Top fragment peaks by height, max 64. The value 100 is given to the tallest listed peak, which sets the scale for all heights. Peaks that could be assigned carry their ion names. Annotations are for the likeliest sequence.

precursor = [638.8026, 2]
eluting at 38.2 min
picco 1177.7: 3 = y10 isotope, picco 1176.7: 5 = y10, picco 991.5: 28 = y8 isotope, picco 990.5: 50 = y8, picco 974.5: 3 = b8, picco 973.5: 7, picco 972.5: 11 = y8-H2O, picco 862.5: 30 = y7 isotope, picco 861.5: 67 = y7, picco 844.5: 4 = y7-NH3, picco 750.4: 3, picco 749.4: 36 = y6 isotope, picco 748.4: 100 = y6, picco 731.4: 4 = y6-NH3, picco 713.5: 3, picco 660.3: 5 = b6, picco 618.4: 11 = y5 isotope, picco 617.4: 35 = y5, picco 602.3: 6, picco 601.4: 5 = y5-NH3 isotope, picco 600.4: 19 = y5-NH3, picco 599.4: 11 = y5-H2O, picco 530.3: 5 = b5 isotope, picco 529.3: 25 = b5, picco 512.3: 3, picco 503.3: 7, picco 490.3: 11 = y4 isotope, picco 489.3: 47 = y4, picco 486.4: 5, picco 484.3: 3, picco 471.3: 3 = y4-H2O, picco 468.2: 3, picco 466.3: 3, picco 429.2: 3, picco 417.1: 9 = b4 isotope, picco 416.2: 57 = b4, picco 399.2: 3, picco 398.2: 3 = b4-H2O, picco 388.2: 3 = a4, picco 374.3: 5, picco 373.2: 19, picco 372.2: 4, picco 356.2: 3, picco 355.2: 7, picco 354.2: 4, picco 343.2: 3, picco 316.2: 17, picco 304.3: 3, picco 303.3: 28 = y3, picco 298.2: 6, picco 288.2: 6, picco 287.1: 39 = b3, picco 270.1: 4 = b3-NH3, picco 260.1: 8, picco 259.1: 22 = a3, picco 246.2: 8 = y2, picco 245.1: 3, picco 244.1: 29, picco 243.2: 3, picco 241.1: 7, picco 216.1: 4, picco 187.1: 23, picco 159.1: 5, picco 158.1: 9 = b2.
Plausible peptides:
#1 (carb)-GGEELMQWGVK (highly likely)
Mods: carbamylation on the N-terminus | Molecular formula: C55H85N15O18S | Calculated mass: 1275.5918 Da | Error: -0.9 ppm | Matched intensity: 77% | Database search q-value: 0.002 | Neutral mass: 1275.591 Da | Order not fixed by the main ion series: V10-K11

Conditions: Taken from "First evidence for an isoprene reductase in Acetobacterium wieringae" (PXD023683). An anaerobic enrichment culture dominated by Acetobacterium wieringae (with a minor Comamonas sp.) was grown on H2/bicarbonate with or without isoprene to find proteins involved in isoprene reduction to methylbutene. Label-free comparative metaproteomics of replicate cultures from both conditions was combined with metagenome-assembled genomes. Sample conditions: organism: enrichment culture (Acetobacterium wieringae and Comamonas sp.); material: cells; medium: H2/bicarbonate minimal medium; treatment: no isoprene; time: 10 days. The protease here was trypsin. Instrument: Orbitrap Fusion Lumos, HCD. MS2 resolution: low (0.5 m/z tolerance).